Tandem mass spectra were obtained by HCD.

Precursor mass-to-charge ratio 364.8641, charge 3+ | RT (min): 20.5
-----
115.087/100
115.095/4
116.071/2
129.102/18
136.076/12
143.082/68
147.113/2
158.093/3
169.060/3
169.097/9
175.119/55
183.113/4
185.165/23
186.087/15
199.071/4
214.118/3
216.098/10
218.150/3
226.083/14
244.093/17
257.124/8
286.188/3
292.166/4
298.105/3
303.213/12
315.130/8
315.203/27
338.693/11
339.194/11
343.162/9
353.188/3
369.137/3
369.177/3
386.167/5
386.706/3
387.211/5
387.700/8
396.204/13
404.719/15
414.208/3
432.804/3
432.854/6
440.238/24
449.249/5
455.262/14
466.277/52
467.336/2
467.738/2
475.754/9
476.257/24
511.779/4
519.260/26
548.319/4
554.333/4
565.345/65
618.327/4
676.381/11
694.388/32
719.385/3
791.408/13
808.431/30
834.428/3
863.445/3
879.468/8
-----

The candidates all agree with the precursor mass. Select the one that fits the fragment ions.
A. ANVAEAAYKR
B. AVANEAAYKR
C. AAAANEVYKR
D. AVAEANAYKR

Selected: C, AAAANEVYKR. Number of matched b and y ions: 6 for A, 3 for B, 12 for C and 3 for D.

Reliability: firm
Ions assigned: [(175.119, "y1"), (303.213, "y2"), (466.277, "y3"), (565.345, "y4"), (694.388, "y5"), (808.431, "y6"), (404.719, "y6++"), (879.468, "y7"), (440.238, "y7++"), (475.754, "y8++"), (143.082, "b2"), (214.118, "b3"), (158.093, "y1-NH3"), (286.188, "y2-NH3"), (449.249, "y3-NH3"), (548.319, "y4-NH3"), (676.381, "y5-H2O"), (338.693, "y5-H2O++"), (791.408, "y6-NH3"), (396.204, "y6-NH3++"), (115.087, "a2"), (186.087, "internal AN"), (216.098, "internal NE-CO"), (226.083, "internal NE-H2O"), (244.093, "internal NE"), (257.124, "internal AAN"), (292.166, "internal YK"), (315.130, "internal ANE"), (343.162, "internal NEV"), (386.167, "internal AANE"), (136.076, "imm Y")]